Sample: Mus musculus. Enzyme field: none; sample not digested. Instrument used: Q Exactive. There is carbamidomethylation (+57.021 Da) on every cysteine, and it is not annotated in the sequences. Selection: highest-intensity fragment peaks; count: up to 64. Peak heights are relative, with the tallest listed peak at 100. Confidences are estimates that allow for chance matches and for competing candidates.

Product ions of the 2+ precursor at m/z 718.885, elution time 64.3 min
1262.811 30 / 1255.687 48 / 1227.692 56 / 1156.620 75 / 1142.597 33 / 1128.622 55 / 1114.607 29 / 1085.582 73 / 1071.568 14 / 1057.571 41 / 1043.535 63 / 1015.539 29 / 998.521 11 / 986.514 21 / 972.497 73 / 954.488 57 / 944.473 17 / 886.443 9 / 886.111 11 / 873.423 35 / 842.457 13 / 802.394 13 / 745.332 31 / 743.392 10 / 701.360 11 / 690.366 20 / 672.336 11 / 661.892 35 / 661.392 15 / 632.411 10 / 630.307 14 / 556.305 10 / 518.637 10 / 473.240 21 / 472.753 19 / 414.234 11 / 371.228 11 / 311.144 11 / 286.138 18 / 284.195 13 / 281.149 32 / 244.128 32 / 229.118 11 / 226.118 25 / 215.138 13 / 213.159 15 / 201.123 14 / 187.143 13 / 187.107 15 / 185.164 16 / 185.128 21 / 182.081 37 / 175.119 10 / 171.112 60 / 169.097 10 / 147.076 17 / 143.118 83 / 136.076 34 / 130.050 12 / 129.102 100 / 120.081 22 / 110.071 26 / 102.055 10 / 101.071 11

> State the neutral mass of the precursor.
The expression (m/z − 1.00728) × 2 evaluates to 1435.755 Da.

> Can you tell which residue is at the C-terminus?
Tyrosine, symbol Y.

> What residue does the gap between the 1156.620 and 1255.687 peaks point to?
Peak-to-peak difference 99.067; matches valine (V), residue mass 99.068.

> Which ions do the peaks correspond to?
y1+ at 182.08; y2+ at 281.15; b2+ at 171.11; b3+ at 286.14; b4+ at 414.23; b6+ at 630.31; b7+ at 745.33; b8+ at 873.42; b9+ at 972.50; b10+ at 1085.58; b11+ at 1156.62; b12+ at 1255.69; b9-H2O+ at 954.49; a2+ at 143.12; a11+ at 1128.62; a12+ at 1227.69; internal-IA at 185.13; internal-VI-CO at 185.16; internal-LD-CO at 201.12; internal-VI at 213.16; internal-LD at 229.12; internal-DK at 244.13; internal-VIA at 284.20; E immonium at 102.06; Y immonium at 136.08

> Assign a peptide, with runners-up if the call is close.
GLDKSEDKVIAVY (prob. 99%)

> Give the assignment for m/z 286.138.
m/z 286.138 is labelled b3+, which refers to the first 3 residues (GLD), charge 1+.